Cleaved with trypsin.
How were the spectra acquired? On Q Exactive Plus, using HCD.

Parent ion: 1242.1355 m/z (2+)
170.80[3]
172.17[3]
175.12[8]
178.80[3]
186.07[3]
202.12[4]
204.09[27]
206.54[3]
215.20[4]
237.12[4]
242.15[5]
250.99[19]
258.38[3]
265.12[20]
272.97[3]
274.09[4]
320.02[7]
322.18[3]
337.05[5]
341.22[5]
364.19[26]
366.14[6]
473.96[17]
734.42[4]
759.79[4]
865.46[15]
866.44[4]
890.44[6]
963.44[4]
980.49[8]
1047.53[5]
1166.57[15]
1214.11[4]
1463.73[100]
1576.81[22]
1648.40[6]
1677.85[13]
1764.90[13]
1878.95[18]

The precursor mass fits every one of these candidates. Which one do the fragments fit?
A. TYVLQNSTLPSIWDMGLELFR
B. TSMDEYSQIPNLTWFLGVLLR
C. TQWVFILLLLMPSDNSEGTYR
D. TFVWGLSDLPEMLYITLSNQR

Best fit: A

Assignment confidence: 99%
What each peak is: 175.12: y1; 237.12: a2; 242.15: int. LQ; 265.12: b2; 322.18: y2; 341.22: int. VLQ; 364.19: b3; 734.42: y6; 865.46: y7; 890.44: b8-NH3; 980.49: y8; 1166.57: y9; 1463.73: y12; 1576.81: y13; 1677.85: y14; 1764.90: y15; 1878.95: y16